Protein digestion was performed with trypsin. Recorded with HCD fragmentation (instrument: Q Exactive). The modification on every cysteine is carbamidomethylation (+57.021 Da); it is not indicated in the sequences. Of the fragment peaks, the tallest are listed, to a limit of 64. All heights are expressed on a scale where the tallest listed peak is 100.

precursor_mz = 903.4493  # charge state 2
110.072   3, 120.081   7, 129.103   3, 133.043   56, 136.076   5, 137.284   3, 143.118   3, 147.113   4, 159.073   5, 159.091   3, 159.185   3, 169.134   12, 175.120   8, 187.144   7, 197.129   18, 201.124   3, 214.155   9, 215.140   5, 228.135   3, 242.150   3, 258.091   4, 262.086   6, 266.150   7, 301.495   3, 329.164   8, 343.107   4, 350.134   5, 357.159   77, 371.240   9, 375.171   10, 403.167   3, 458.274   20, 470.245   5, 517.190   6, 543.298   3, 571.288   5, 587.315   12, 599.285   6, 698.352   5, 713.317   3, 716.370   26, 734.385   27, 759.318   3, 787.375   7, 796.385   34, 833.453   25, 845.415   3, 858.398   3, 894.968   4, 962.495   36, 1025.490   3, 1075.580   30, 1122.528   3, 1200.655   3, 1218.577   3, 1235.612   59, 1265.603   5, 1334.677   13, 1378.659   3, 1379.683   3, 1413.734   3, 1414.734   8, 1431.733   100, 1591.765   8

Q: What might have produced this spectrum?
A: {"LTCPVCLEVFESPVR": "almost certain, 99%"}

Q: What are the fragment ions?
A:
mz,ion
1431.73,y12
357.16,b3-18
1235.61,y10
133.04,immonium C(cam)
962.50,y8
796.39,y13^2
1075.58,y9
734.39,y6
716.37,y12^2
833.45,y7
458.27,y4
197.13,b2-18
1334.68,y11
587.32,y5
375.17,b3
371.24,y3
1591.77,y13
175.12,y1
187.14,a2
120.08,immonium F
787.38,y13-18^2
517.19,int(CPVC)
262.09,int(TC)
599.29,int(PVCLE)
215.14,b2
470.25,int(PVCL)
698.35,int(PVCLEV)
571.29,b5
258.09,int(CP)
713.32,b6-18
1413.73,y12-18
403.17,int(CLE)
543.30,a5
1218.58,y10-17

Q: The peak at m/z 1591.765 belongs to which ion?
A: The identity of the m/z 1591.765 peak is y13: the last 13 residues (CPVCLEVFESPVR), charge 1+.

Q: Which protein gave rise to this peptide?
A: E3 ubiquitin-protein ligase RNF114 (RCJMB04_3f23, Q5ZM24, Gallus gallus), residues 24 to 38 (not unique: other genes encoding it, 1).